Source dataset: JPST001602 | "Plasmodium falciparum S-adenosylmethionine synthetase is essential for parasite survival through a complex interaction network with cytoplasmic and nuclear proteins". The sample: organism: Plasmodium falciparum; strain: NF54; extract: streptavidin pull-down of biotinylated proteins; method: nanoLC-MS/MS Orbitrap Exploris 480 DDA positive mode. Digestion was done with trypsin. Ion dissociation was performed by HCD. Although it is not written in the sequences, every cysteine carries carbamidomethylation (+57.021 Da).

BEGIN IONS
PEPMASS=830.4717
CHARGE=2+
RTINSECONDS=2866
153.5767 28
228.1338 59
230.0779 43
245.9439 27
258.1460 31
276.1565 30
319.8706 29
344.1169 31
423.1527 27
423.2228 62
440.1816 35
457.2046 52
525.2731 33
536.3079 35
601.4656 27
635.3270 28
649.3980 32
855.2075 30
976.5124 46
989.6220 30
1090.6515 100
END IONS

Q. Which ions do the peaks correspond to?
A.
ion	m/z
y2	276.1565
y3	423.2228
y4	536.3079
y5	649.3980
y8	989.6220
y9	1090.6515
b2	228.1338
b4	457.2046
y2-H2O	258.1460
b4-NH3	440.1816
internal ND	230.0779

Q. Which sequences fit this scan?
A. LNNDITNILLLFEK
ID confidence: confident